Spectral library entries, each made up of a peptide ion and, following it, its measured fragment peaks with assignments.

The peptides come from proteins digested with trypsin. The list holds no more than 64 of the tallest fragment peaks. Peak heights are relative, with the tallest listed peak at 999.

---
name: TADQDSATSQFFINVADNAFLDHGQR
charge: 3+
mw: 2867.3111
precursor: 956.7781
peaks:
- {mz: 198.088, intensity: 18, ion: "int(SQ-H2O)"}
- {mz: 199.071, intensity: 20}
- {mz: 201.123, intensity: 19}
- {mz: 214.118, intensity: 35, ion: "int(NV)"}
- {mz: 216.098, intensity: 102, ion: "int(SQ)"}
- {mz: 226.083, intensity: 44}
- {mz: 227.066, intensity: 53}
- {mz: 228.134, intensity: 35, ion: "int(IN)"}
- {mz: 233.165, intensity: 46}
- {mz: 242.114, intensity: 34}
- {mz: 244.093, intensity: 180, ion: "int(DQ)"}
- {mz: 267.149, intensity: 62, ion: "int(FF-CO)"}
- {mz: 270.109, intensity: 55, ion: "b3-H2O"}
- {mz: 282.072, intensity: 34}
- {mz: 286.140, intensity: 49, ion: "int(VAD)"}
- {mz: 288.119, intensity: 117, ion: "b3"}
- {mz: 295.143, intensity: 65, ion: "int(FF)"}
- {mz: 305.144, intensity: 68}
- {mz: 312.049, intensity: 48}
- {mz: 330.060, intensity: 103}
- {mz: 339.130, intensity: 43}
- {mz: 342.093, intensity: 87}
- {mz: 357.142, intensity: 40}
- {mz: 359.119, intensity: 121, ion: "int(DQD)"}
- {mz: 360.200, intensity: 114, ion: "y3"}
- {mz: 363.166, intensity: 71, ion: "int(SQF)"}
- {mz: 375.204, intensity: 49, ion: "int(FIN)"}
- {mz: 410.026, intensity: 35}
- {mz: 423.202, intensity: 24, ion: "int(QFF)"}
- {mz: 428.036, intensity: 128}
- {mz: 437.223, intensity: 21}
- {mz: 468.172, intensity: 35}
- {mz: 486.183, intensity: 21}
- {mz: 497.258, intensity: 999, ion: "y4"}
- {mz: 508.004, intensity: 64}
- {mz: 510.235, intensity: 31, ion: "int(SQFF)"}
- {mz: 529.265, intensity: 24, ion: "y9^2"}
- {mz: 531.206, intensity: 54, ion: "b5"}
- {mz: 600.225, intensity: 21, ion: "b6-H2O"}
- {mz: 612.286, intensity: 204, ion: "y5"}
- {mz: 618.236, intensity: 29, ion: "b6"}
- {mz: 622.291, intensity: 67, ion: "y11^2"}
- {mz: 705.334, intensity: 48}
- {mz: 725.368, intensity: 169, ion: "y6"}
- {mz: 769.333, intensity: 47}
- {mz: 834.374, intensity: 43}
- {mz: 855.412, intensity: 20, ion: "y7-NH3"}
- {mz: 872.440, intensity: 262, ion: "y7"}
- {mz: 932.457, intensity: 31, ion: "y16^2"}
- {mz: 933.448, intensity: 40}
- {mz: 943.476, intensity: 154, ion: "y8"}
- {mz: 1040.502, intensity: 88, ion: "y9-NH3"}
- {mz: 1057.517, intensity: 382, ion: "y9"}
- {mz: 1172.550, intensity: 349, ion: "y10"}
- {mz: 1225.563, intensity: 122, ion: "y11-H2O"}
- {mz: 1243.580, intensity: 827, ion: "y11"}
- {mz: 1325.629, intensity: 35, ion: "y12-NH3"}
- {mz: 1342.649, intensity: 194, ion: "y12"}
- {mz: 1344.647, intensity: 21}
- {mz: 1439.666, intensity: 110, ion: "y13-NH3"}
- {mz: 1456.698, intensity: 319, ion: "y13"}
- {mz: 1552.769, intensity: 27, ion: "y14-NH3"}
- {mz: 1569.767, intensity: 253, ion: "y14"}
- {mz: 1716.851, intensity: 171, ion: "y15"}
Confidence: confident, 99%

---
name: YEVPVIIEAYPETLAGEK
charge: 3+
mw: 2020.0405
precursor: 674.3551
peaks:
- {mz: 147.113, intensity: 213, ion: "y1"}
- {mz: 157.134, intensity: 63}
- {mz: 167.082, intensity: 95}
- {mz: 169.134, intensity: 123}
- {mz: 171.149, intensity: 269}
- {mz: 172.072, intensity: 103}
- {mz: 175.119, intensity: 529}
- {mz: 181.096, intensity: 61}
- {mz: 185.092, intensity: 113}
- {mz: 187.072, intensity: 61}
- {mz: 195.077, intensity: 84}
- {mz: 197.129, intensity: 345}
- {mz: 199.109, intensity: 79}
- {mz: 199.145, intensity: 69}
- {mz: 199.181, intensity: 250}
- {mz: 201.124, intensity: 268}
- {mz: 213.088, intensity: 72}
- {mz: 215.139, intensity: 114}
- {mz: 226.155, intensity: 69}
- {mz: 227.103, intensity: 123}
- {mz: 227.175, intensity: 139}
- {mz: 229.119, intensity: 57}
- {mz: 230.150, intensity: 56}
- {mz: 243.134, intensity: 145}
- {mz: 246.157, intensity: 58}
- {mz: 249.091, intensity: 155}
- {mz: 257.160, intensity: 66}
- {mz: 265.118, intensity: 114, ion: "a2"}
- {mz: 274.187, intensity: 65}
- {mz: 277.086, intensity: 245}
- {mz: 293.114, intensity: 195, ion: "b2"}
- {mz: 310.141, intensity: 60}
- {mz: 310.213, intensity: 90}
- {mz: 312.050, intensity: 271}
- {mz: 328.151, intensity: 105}
- {mz: 330.059, intensity: 393}
- {mz: 333.176, intensity: 90, ion: "y3"}
- {mz: 375.198, intensity: 58}
- {mz: 404.217, intensity: 137, ion: "y4"}
- {mz: 410.026, intensity: 330}
- {mz: 421.255, intensity: 238}
- {mz: 422.723, intensity: 86, ion: "y8^2"}
- {mz: 428.037, intensity: 637}
- {mz: 508.004, intensity: 320}
- {mz: 550.300, intensity: 599}
- {mz: 618.348, intensity: 90, ion: "y6"}
- {mz: 663.380, intensity: 999}
- {mz: 701.388, intensity: 111, ion: "b6"}
- {mz: 747.387, intensity: 60, ion: "y7"}
- {mz: 750.350, intensity: 70}
- {mz: 757.349, intensity: 83}
- {mz: 762.454, intensity: 553}
- {mz: 844.441, intensity: 792, ion: "y8"}
- {mz: 877.479, intensity: 570}
- {mz: 886.464, intensity: 67}
- {mz: 988.525, intensity: 62}
- {mz: 1006.530, intensity: 64}
- {mz: 1007.505, intensity: 68, ion: "y9"}
- {mz: 1008.474, intensity: 72}
- {mz: 1051.551, intensity: 62}
- {mz: 1205.033, intensity: 66}
- {mz: 1249.642, intensity: 67}
- {mz: 1318.688, intensity: 861}
- {mz: 1320.674, intensity: 106, ion: "y12"}
Confidence: confident, 99%

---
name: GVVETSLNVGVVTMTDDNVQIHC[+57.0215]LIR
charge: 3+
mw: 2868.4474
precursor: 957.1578
peaks:
- {mz: 201.123, intensity: 195, ion: "int(SL)"}
- {mz: 211.144, intensity: 150}
- {mz: 213.087, intensity: 53}
- {mz: 214.119, intensity: 209, ion: "int(NV)"}
- {mz: 226.118, intensity: 37}
- {mz: 228.135, intensity: 71, ion: "int(LN)"}
- {mz: 229.118, intensity: 278, ion: "int(VE)"}
- {mz: 240.098, intensity: 46}
- {mz: 240.135, intensity: 43}
- {mz: 256.165, intensity: 278, ion: "b3"}
- {mz: 261.126, intensity: 53}
- {mz: 271.140, intensity: 76, ion: "int(NVG)"}
- {mz: 272.171, intensity: 219}
- {mz: 293.097, intensity: 68}
- {mz: 300.119, intensity: 49}
- {mz: 312.048, intensity: 222}
- {mz: 330.060, intensity: 841}
- {mz: 330.165, intensity: 58, ion: "int(VET)"}
- {mz: 339.202, intensity: 99}
- {mz: 341.183, intensity: 64, ion: "y5-NH3^2"}
- {mz: 357.213, intensity: 41, ion: "a4"}
- {mz: 385.208, intensity: 36, ion: "b4"}
- {mz: 395.193, intensity: 38}
- {mz: 410.027, intensity: 105}
- {mz: 410.200, intensity: 63}
- {mz: 428.036, intensity: 794}
- {mz: 470.244, intensity: 50}
- {mz: 508.003, intensity: 425}
- {mz: 531.962, intensity: 53}
- {mz: 537.272, intensity: 58}
- {mz: 561.321, intensity: 293, ion: "y4"}
- {mz: 698.376, intensity: 999, ion: "y5"}
- {mz: 740.461, intensity: 48}
- {mz: 802.378, intensity: 41}
- {mz: 808.412, intensity: 67}
- {mz: 811.459, intensity: 318, ion: "y6"}
- {mz: 819.396, intensity: 424}
- {mz: 862.384, intensity: 44}
- {mz: 890.434, intensity: 105}
- {mz: 896.427, intensity: 43}
- {mz: 907.938, intensity: 45, ion: "y15^2"}
- {mz: 936.409, intensity: 40}
- {mz: 939.521, intensity: 472, ion: "y7"}
- {mz: 961.467, intensity: 85}
- {mz: 980.486, intensity: 49}
- {mz: 985.990, intensity: 60, ion: "y17^2"}
- {mz: 986.476, intensity: 41}
- {mz: 992.447, intensity: 50}
- {mz: 1033.504, intensity: 45}
- {mz: 1152.629, intensity: 373, ion: "y9"}
- {mz: 1172.570, intensity: 54}
- {mz: 1267.654, intensity: 253, ion: "y10"}
- {mz: 1366.692, intensity: 51}
- {mz: 1382.686, intensity: 247, ion: "y11"}
- {mz: 1483.726, intensity: 750, ion: "y12"}
- {mz: 1614.770, intensity: 190, ion: "y13"}
- {mz: 1698.795, intensity: 46, ion: "y14-NH3"}
- {mz: 1715.803, intensity: 390, ion: "y14"}
- {mz: 1716.828, intensity: 404}
- {mz: 1717.811, intensity: 125, ion: "b17"}
- {mz: 1814.869, intensity: 191, ion: "y15"}
- {mz: 1815.896, intensity: 205}
- {mz: 1971.965, intensity: 161}
- {mz: 2664.440, intensity: 60}
Confidence: confident, 99%